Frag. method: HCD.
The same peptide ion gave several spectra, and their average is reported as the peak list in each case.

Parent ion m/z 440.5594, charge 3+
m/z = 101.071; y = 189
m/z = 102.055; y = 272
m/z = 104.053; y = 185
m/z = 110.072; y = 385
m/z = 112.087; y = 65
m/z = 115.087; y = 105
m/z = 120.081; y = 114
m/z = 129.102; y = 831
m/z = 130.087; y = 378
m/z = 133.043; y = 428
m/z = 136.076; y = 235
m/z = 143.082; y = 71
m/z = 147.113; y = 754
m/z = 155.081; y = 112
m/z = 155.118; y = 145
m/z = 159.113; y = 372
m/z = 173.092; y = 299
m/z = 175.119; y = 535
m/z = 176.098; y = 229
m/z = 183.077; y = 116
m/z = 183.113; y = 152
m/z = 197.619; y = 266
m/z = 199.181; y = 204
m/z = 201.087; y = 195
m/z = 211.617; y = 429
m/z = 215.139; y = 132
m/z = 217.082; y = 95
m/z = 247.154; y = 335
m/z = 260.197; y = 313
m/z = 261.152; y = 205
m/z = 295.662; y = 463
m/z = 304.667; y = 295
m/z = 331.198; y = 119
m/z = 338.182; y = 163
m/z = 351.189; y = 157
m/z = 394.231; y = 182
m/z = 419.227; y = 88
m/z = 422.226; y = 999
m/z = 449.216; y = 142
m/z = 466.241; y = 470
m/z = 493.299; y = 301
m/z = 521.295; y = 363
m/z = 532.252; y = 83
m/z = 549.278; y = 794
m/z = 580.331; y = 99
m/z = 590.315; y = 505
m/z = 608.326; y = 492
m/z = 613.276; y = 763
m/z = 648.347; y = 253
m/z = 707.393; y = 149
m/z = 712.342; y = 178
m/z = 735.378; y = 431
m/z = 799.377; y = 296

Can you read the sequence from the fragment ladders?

Precursor at m/z 440.5594 and 3+, hence neutral mass 1318.656 Da.

y ladder from the C-terminus, baseline water + proton = 19.018:
y1 175.119: +156.101 = R
y2 338.182: +163.063 = Y
y3 466.241: +128.059 = Q
y4 613.276: +147.035 = M(+15.99)
y5 712.342: +99.066 = V
y6 799.377: +87.035 = S
Beyond the last y ion, up to the whole peptide (MH+): 520.29 = a gap (residues unknown)

b series, read from the N-terminus, starting from a proton (1.007):
b ion 351.189: +350.182 = a gap (residues unknown)
b ion 422.226: +71.037 = A
b ion 521.295: +99.069 = V
b ion 608.326: +87.031 = S
b ion 707.393: +99.067 = V

What the steps support is <350.182>AVSVM[+15.9949]QYR; they leave the rest open.

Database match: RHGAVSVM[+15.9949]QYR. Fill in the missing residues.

350.182 Da is RHG, whose residues add up to 350.181.
Peptide mass: 1318.656 Da (calculated).

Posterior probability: 99%
Peak identities: imm(Q) (101.071), imm(M) (104.053), imm(H) (110.072), imm(R-NH3) (112.087), imm(Y) (136.076), y1 (175.119), b3^2+ (176.098), b4^2+ (211.617), b5^2+ (261.152), b6-H2O^2+ (295.662), b6^2+ (304.667), y2 (338.182), b3 (351.189), a4 (394.231), parent-CH4SO^3+ (419.227), b4 (422.226), y3-NH3 (449.216), y3 (466.241), a5 (493.299), b5 (521.295), y4-CH4SO (549.278), a6 (580.331), b6-H2O (590.315), b6 (608.326), y4 (613.276), y5-CH4SO (648.347), b7 (707.393), y5 (712.342), y6-CH4SO (735.378), y6 (799.377)